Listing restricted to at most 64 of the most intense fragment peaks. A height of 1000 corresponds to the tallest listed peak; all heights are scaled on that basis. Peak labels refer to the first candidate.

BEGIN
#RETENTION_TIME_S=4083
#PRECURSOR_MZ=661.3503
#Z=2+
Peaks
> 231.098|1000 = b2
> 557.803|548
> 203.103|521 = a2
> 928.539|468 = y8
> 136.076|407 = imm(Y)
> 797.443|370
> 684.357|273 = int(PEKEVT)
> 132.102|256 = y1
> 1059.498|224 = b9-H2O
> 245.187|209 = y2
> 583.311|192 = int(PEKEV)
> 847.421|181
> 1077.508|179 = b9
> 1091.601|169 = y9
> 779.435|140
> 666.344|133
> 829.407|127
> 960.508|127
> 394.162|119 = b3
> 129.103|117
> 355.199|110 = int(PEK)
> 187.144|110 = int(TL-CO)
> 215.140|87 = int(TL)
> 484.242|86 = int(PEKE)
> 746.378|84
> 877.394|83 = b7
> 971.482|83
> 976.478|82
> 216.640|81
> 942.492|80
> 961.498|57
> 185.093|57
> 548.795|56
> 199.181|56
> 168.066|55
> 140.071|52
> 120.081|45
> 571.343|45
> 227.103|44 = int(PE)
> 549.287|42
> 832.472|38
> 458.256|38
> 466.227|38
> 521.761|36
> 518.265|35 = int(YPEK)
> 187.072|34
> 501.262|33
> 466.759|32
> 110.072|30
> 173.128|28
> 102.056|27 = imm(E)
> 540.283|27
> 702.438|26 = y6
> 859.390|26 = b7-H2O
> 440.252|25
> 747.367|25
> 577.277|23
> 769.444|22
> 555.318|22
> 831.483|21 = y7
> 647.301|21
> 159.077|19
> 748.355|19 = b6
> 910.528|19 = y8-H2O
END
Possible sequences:
1. TEYPEKEVTLI (prob. 99%)
Chemical formula: C60H96N12O21 | Calculated mass: 1320.6813 Da | Mass error: +3.6 ppm | Protein: Ferroptosis suppressor protein 1 (AIFM2, Q9BRQ8) | Protein positions: 163-173 | Order taken from the database: T1-E2, V8-T9

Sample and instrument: The sample was taken from Homo sapiens. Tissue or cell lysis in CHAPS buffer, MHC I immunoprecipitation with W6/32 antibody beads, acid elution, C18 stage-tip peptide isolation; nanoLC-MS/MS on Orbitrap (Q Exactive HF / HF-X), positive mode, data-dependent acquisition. Sample details: extract: MHC class I immunoprecipitated peptides. Measurement was carried out with no protease digestion.